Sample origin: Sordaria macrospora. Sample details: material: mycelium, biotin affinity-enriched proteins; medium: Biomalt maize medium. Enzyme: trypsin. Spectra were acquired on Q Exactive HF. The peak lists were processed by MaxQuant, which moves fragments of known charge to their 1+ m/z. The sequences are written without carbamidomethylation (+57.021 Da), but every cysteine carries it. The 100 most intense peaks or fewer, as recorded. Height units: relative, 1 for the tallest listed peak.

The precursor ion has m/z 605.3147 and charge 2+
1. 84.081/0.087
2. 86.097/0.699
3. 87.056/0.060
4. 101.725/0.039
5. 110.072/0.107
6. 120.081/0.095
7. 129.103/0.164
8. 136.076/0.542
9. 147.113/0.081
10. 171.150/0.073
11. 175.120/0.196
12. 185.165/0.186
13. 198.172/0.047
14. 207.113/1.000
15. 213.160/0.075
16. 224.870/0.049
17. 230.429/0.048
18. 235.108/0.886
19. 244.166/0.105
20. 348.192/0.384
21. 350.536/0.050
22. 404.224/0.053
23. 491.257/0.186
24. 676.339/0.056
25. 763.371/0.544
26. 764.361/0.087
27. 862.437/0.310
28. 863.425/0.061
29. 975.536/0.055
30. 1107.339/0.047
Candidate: SFLVSNASAASR (99%)
Formula: C51H84N16O18
Monoisotopic mass: 1208.6149 Da
Precursor error: -0.1 ppm
From protein: Senescence domain-containing protein (SMACR_00747, A0A8S8ZV82)
Order not shown by the fragments: S1-F2, N6-A7, A9-S11
Assignments:
ion	m/z
a2+	207.113
b2+	235.108
imm(L/I)	86.097
y8+	763.371
b3+	348.192
y9+	862.437
y1+	175.120
internal LV-CO	185.165
y5+	491.257
imm(F)	120.081
internal LV	213.160
imm(N)	87.056
y7+	676.339
y10+	975.536
y4+	404.224